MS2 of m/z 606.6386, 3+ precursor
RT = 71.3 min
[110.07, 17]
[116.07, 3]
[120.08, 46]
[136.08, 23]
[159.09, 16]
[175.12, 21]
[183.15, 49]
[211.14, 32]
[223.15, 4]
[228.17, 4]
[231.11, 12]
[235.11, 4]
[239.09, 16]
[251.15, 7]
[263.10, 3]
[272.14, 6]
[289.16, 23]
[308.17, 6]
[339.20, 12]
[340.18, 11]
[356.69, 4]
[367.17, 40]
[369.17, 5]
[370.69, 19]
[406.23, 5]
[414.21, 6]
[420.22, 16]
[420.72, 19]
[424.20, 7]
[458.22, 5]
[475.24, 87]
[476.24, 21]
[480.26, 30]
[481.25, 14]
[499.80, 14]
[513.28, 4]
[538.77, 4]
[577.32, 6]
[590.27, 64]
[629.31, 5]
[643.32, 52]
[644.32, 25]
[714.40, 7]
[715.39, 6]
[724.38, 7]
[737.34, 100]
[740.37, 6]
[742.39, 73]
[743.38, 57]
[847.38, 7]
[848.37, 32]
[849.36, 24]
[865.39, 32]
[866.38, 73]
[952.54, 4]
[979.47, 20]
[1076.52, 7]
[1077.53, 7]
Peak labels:
110.07  imm(H)
120.08  imm(F)
136.08  imm(Y)
159.09  imm(W)
175.12  y1
183.15  internal PL-CO
211.14  internal PL
223.15  internal HI-CO
235.11  internal FD-CO
251.15  internal HI
263.10  internal FD
272.14  y2-NH3
289.16  y2
340.18  internal PLQ[+0.9840]
367.17  b3
369.17  y5++
414.21  internal HIY
420.22  b7++
458.22  y3-NH3
475.24  y3
480.26  b4
513.28  internal HIYV
538.77  y8++
590.27  y4
643.32  b5
724.38  b6-H2O
737.34  y5
742.39  b6
848.37  y6-H2O
849.36  y6-NH3
866.38  y6
952.54  b8
979.47  y7
1076.52  y8
1077.53  y8 isotope
Sequences that fit:
- TQHIYVPLQ[+0.9840]FDWNR (confidence 95%)
Formula: C85H120N22O23
Calculated mass: 1816.8897 Da
Precursor error: +2.4 ppm
Matched intensity: 75%
Cleavages seen: 11 of 13
Precursor neutral mass: 1816.894 Da

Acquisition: Recorded for this sample: organism: Medusavirus; material: purified virus particles; extract: whole virion proteins, tryptic digest; genome: AP018495. For digestion, trypsin was used. Instrument of acquisition: Q Exactive Plus.